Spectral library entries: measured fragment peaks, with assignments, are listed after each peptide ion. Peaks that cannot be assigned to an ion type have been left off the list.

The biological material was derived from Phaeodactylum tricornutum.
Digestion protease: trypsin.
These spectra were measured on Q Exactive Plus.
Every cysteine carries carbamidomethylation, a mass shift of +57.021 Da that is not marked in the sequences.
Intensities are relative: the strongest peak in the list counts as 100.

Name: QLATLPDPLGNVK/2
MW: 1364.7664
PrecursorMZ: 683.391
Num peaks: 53
101.071 12 a1
129.102 14 y1-H2O
130.086 5 y1-NH3
145.097 7 internal-AT-CO
147.112 10 y1
155.081 10 internal-AT-H2O
157.133 3 internal-LA-CO
173.091 6 internal-AT
183.148 5 internal-LP-CO
185.091 3 internal-PD-CO
185.128 4 internal-LA
187.143 5 internal-TL-CO
197.128 29 internal-TL-H2O
211.143 4 internal-LP
213.086 10 internal-PD
214.154 46 a2
215.138 4 internal-TL
224.139 16 b2-H2O
225.122 9 b2-NH3
242.149 30 b2
246.180 4 y2
268.164 13 internal-PLG
286.175 5 internal-LAT
295.176 9 b3-H2O
296.159 13 b3-NH3
310.138 3 internal-PDP
313.186 16 b3
343.197 4 y3-NH3
360.223 5 y3
382.207 9 internal-PLGN
396.223 15 b4-H2O
397.206 19 b4-NH3
400.219 2 y4-NH3
414.234 5 b4
417.244 18 y4
420.233 6 y8^2
423.222 4 internal-LPDP
480.245 3 internal-PDPLG
509.307 8 b5-H2O
530.327 2 y5
594.286 7 internal-PDPLGN
610.356 6 y6-NH3
627.380 100 y6
674.385 8 precursor-H2O^2
721.386 8 b7-H2O
742.408 6 y7
821.446 3 y8-H2O
822.438 4 y8-NH3
839.459 74 y8
952.547 11 y9
1053.592 10 y10
1102.584 2 b11-H2O
1124.628 17 y11
Match probability: 99%

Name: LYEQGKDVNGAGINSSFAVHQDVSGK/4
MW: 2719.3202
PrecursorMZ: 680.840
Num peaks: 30
187.107 6 y2-NH3
204.134 19 y2
249.159 100 a2
277.154 29 b2
291.165 29 y3
343.162 6 internal-QDV
381.153 6 internal-HQD
385.693 11 y7^2
390.234 15 y4
406.196 6 b3
480.220 9 internal-VHQD
505.262 12 y5
544.278 8 y10^2
587.795 7 y11^2
616.296 9 y6-NH3
631.310 15 y12^2
633.318 20 y6
688.332 24 y13^2
752.366 6 y7-H2O
770.377 54 y7
773.387 13 y15^2
834.400 10 b7
837.413 7 y17^2
869.446 24 y8
933.469 6 b8
940.487 27 y9
1087.547 24 y10
1174.588 16 y11
1261.612 15 y12
1375.659 16 y13
Match probability: 99%

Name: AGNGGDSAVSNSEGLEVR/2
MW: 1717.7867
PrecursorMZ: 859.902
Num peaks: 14
175.119 41 y1
274.186 22 y2
403.227 7 y3
542.187 7 b7-NH3
573.333 24 y5
613.227 8 b8-NH3
702.374 9 y6
789.408 7 y7
903.439 9 y8
990.486 100 y9
1089.547 48 y10
1160.587 25 y11
1247.637 8 y12
1419.656 7 y14
Match probability: 99%

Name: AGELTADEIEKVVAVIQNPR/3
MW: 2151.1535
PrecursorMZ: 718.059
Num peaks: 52
159.076 6 internal-GE-CO
171.112 8 internal-VA
173.091 8 internal-TA
175.119 20 y1
187.071 21 internal-GE
187.143 5 internal-LT-CO
197.128 14 internal-LT-H2O
212.102 4 internal-NP
215.138 14 internal-LT
230.112 9 a3
240.133 19 internal-EK-H2O
242.149 4 internal-IQ
243.132 17 internal-EL
245.075 8 internal-DE
255.145 11 y2-NH3
258.108 63 b3
258.144 8 internal-EK
272.172 18 y2
288.117 6 internal-TAD
300.153 9 internal-GEL
316.111 9 internal-ADE
343.196 6 a4
358.160 6 internal-DEI
369.185 7 y3-NH3
371.191 7 b4
386.213 16 y3
401.201 7 internal-GELT
417.159 12 internal-TADE
429.199 4 internal-ADEI
454.225 6 b5-H2O
497.248 5 y4-NH3
514.272 34 y4
525.266 6 b6-H2O
627.356 58 y5
726.424 48 y6
747.936 5 y13^2
787.340 4 b8
797.460 100 y7
805.455 5 y14^2
840.970 9 y15^2
891.490 19 y16^2
896.529 71 y8
900.432 5 b9
948.031 7 y17^2
948.533 9 y17^2 M+1
995.599 35 y9
1011.453 5 b10-H2O
1029.472 11 b10
1123.695 15 y10
1157.570 5 b11
1252.733 18 y11
1256.632 9 b12
Match probability: 99%

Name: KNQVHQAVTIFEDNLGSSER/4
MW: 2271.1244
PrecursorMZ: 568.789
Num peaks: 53
158.092 4 y1-NH3
171.112 2 internal-AV
175.118 18 y1
187.143 9 internal-TI-CO
197.128 5 internal-TI-H2O
199.070 3 internal-SE-H2O
200.138 4 internal-QV-CO
215.138 6 internal-TI
217.080 3 internal-SE
227.065 4 internal-ED-H2O
228.133 4 internal-QV
230.076 5 internal-DN
233.164 2 internal-IF-CO
245.075 2 internal-ED
249.122 6 internal-FE-CO
261.159 2 internal-IF
277.117 10 internal-FE
287.134 2 y2-NH3
304.161 3 y2
368.196 6 b6^2
374.169 2 y3-NH3
391.194 10 y3
392.145 7 internal-FED
395.202 2 b7-NH3^2
403.715 11 b7^2
436.226 2 internal-VHQA
453.249 12 b8^2
470.269 2 b4
478.224 18 y4
494.768 35 b9-H2O^2
503.773 22 b9^2
505.226 2 internal-IFED
506.184 4 internal-FEDN
517.233 6 y5-H2O
518.219 5 y5-NH3
535.245 100 y5
551.309 14 b10-H2O^2
560.315 13 b10^2
579.333 2 a5
607.329 6 b5
633.849 6 b11^2
648.328 13 y6
698.371 3 b12^2
735.387 4 b6
745.344 3 y7-NH3
755.883 4 b13^2
762.370 6 y7
806.423 4 b7
860.364 7 y8-NH3
905.491 7 b8
989.416 4 y9-NH3
1006.529 5 b9
1119.629 7 b10
Match probability: 99%

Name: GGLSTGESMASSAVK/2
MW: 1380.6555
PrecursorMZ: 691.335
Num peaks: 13
102.055 25 imm E
129.102 100 y1-H2O
130.086 20 y1-NH3
147.112 43 y1
200.139 9 a3
228.135 19 b3
315.167 12 b4
404.252 12 y4
562.318 6 y6
780.394 13 y8
966.448 23 y10
1067.503 13 y11
1154.528 6 y12
Match probability: 99%